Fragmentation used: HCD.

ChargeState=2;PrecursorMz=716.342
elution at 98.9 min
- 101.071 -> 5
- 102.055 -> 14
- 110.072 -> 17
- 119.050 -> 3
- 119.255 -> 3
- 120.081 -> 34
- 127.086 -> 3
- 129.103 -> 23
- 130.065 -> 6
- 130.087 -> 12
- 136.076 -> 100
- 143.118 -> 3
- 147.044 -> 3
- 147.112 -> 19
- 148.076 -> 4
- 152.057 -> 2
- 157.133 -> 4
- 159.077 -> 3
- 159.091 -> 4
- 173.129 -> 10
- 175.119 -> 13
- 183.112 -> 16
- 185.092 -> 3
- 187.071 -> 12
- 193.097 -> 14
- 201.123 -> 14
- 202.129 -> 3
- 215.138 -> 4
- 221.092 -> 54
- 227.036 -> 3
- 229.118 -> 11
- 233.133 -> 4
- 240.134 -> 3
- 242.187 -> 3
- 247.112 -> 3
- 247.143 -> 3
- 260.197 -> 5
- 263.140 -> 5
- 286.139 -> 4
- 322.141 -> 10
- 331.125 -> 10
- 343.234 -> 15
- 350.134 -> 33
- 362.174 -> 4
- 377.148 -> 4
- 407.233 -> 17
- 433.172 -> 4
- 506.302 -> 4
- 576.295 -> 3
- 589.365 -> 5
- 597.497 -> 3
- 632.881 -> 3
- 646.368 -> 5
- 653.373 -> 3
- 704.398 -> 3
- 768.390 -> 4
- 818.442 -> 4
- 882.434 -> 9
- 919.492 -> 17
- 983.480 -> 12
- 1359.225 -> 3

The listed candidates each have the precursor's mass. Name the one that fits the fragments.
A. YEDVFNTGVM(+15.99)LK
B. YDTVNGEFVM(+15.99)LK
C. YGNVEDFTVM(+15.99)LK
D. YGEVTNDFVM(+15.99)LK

Select D (YGEVTNDFVM(+15.99)LK).

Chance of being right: 0.99
Fragment annotation: y1 147.112, y2 260.197, y3 407.233, y4 506.302, y5 653.373, y6 768.390, y7 882.434, y8 983.480, b2 221.092, b3 350.134, y1-H2O 129.103, y1-NH3 130.087, y2-H2O 242.187, y3-CH4SO 343.234, y6-CH4SO 704.398, y7-CH4SO 818.442, y8-CH4SO 919.492, a2 193.097, a3 322.141, internal-GE-CO 159.077, internal-VT-CO 173.129, internal-VT-H2O 183.112, internal-GE 187.071, internal-VT 201.123, internal-EV 229.118, internal-VM(+15.99) 247.112, internal-FV 247.143, internal-GEV 286.139, internal-TND 331.125, internal-NDF 377.148, imm E 102.055, imm F 120.081, imm Y 136.076, internal-VT M+1 202.129